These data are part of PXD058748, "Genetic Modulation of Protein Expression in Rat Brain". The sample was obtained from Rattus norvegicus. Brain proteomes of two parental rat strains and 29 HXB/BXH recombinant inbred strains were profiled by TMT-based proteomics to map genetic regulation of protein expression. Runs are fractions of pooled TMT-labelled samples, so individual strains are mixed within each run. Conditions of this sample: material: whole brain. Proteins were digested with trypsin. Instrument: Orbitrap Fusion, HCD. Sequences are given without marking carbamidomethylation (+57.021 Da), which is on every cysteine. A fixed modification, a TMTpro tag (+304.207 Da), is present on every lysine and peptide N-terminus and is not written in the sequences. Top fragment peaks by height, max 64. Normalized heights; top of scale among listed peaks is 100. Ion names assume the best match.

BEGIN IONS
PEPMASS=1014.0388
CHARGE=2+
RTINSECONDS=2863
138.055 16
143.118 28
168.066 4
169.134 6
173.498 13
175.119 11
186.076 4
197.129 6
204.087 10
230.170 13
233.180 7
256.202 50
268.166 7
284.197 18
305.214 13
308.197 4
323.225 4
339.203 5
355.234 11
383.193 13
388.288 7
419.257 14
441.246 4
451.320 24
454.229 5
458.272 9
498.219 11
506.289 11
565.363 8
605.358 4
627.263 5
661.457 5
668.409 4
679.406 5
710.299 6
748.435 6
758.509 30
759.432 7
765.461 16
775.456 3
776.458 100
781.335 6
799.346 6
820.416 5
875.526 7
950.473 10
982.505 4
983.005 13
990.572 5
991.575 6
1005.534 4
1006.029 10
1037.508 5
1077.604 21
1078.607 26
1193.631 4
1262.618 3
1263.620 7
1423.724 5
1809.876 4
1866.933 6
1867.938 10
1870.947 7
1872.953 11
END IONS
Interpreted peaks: 175.119 [y1 +R] | 458.272 [y4 +PSV] | 668.409 [y6 +PL] | 765.461 [y7 +P] | 990.572 [y9 +PQ] | 1077.604 [y10 +S] | 419.257 [b1 +N] | 506.289 [b2 +S] | 605.358 [b3 +V] | 950.473 [b6 +TED] | 1037.508 [b7 +S] | 1262.618 [b9 +PQ] | 441.246 [y4-NH3] | 748.435 [y7-NH3] | 1005.534 [parent-NH3(2+)] | 305.214 [tag ion] | 991.575 [y9 iso1] | 1078.607 [y10 iso1]
Rank 1: NSVTEDSPQPPLPSVR
Posterior probability: 0.99
Other possibilities: -
Modifications: only the fixed ones
Formula: C81[13C]7H144N22[15N]2O30
Precursor mass error: -1.2 ppm
Matched intensity: 24%
Backbone bonds with an ion: 9 of 15
Taxon: Rattus norvegicus
Observed mass: 2026.063 Da